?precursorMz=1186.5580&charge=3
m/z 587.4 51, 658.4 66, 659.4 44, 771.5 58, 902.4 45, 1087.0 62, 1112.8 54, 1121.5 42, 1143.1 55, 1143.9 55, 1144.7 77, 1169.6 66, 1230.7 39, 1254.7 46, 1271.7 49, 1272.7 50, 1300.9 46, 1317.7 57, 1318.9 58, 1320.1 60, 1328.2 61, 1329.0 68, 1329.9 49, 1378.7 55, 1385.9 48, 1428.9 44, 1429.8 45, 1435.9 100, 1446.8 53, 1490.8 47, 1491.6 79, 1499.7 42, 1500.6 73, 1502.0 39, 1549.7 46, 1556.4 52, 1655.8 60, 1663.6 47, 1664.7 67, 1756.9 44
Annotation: 587.4 [y5] | 658.4 [y6 +A] | 771.5 [y7 +I] | 1230.7 [y11] | 1317.7 [y12 +S] | 1446.8 [y13 +E] | 1087.0 [y20++] | 1143.9 [y21++ +L] | 1271.7 [y23++ +QQ] | 1329.0 [y24++ +N] | 1435.9 [y26++ +DV] | 1499.7 [y27++ +Q] | 1556.4 [y28++ +L] | 902.4 [b8] | 1144.7 [b10 +NQ] | 1500.6 [b13 +QLD] | 1121.5 [b20++] | 1663.6 [b30++] | 1272.7 [b23++ or b11]
Interpretation: MSDLLQDVNQQLDQTAN[Ammonia-loss]TLESTDQDIANQIRG
Probability: 20%
Runners-up: MSDLLQDVNQQLDQ[Ammonia-loss]TANTLESTDQDIANQIRG (15%); something else (65%)
Same sequence; the site is what is uncertain.

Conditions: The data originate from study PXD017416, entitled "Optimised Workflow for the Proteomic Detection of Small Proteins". The sample under study is from Bacillus subtilis subsp. subtilis str. 168. Peptides were generated by digestion with trypsin. Dissociation method: CID. Fragment m/z values are accurate only to about 0.5.